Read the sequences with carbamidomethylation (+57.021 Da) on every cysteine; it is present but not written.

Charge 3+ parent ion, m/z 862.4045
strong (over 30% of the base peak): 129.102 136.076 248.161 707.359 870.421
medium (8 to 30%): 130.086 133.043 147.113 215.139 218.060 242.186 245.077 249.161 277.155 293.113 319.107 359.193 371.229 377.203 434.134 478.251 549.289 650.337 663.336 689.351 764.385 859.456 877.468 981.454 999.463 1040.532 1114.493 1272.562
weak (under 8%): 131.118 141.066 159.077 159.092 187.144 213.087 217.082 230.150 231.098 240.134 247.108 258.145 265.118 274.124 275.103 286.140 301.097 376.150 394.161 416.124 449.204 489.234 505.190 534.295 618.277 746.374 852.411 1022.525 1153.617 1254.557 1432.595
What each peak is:
- 147.113: y1 +K
- 248.161: y2 +T
- 377.203: y3 +E
- 478.251: y4 +T
- 549.289: y5 +A
- 650.337: y6 +T
- 707.359: y7 +G
- 870.421: y8 +Y
- 999.463: y9 +E
- 1114.493: y10 +D
- 1272.562: y12 +GT
- 1432.595: y13 +C
- 242.186: b2 +LK
- 371.229: b3 +E
- 534.295: b4 +Y
- 663.336: b5 +E
- 764.385: b6 +T
- 877.468: b7 +L
- 1040.532: b8 +Y
- 1153.617: b9 +I
- 129.102: y1-H2O
- 130.086: y1-NH3
- 230.150: y2-H2O
- 359.193: y3-H2O
- 689.351: y7-H2O
- 852.411: y8-H2O
- 981.454: y9-H2O
- 1254.557: y12-H2O
- 746.374: b6-H2O
- 859.456: b7-H2O
- 1022.525: b8-H2O
- 141.066: int(GT-H2O)
- 159.077: int(GT)
- 187.144: int(TL-CO)
- 213.087: int(ET-H2O)
- 215.139: int(TL)
- 217.082: int(TD)
- 218.060: int(CG)
- 231.098: int(ET)
- 240.134: int(KE-H2O)
- 245.077: int(DE)
- 249.161: int(LY-CO)
- 258.145: int(KE)
- 265.118: int(EY-CO)
- 274.124: int(IC)
- 275.103: int(EY-H2O)
- 277.155: int(LY)
- 293.113: int(EY)
- 301.097: int(CGT-H2O)
- 319.107: int(CGT)
- 376.150: int(YET-H2O)
- 394.161: int(YET)
- 434.134: int(CGTD)
- 133.043: C(cam) immonium
- 136.076: Y immonium
Putative IDs:
- LKEYETLYICGTDEYGTATETK (99%)
Precursor mass error: +1.0 ppm
Backbone bonds with an ion: 19 of 21
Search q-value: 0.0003
Protein: Methionine--tRNA ligase (metG, Q73NT9)
Location: 37-58
Order not fixed by the main ion series: L1-K2, G11-T12

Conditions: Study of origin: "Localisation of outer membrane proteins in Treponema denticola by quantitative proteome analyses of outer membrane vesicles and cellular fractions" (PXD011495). The sample was obtained from Treponema denticola ATCC 35405. The peptides come from proteins digested with trypsin. Setup: Q Exactive, HCD.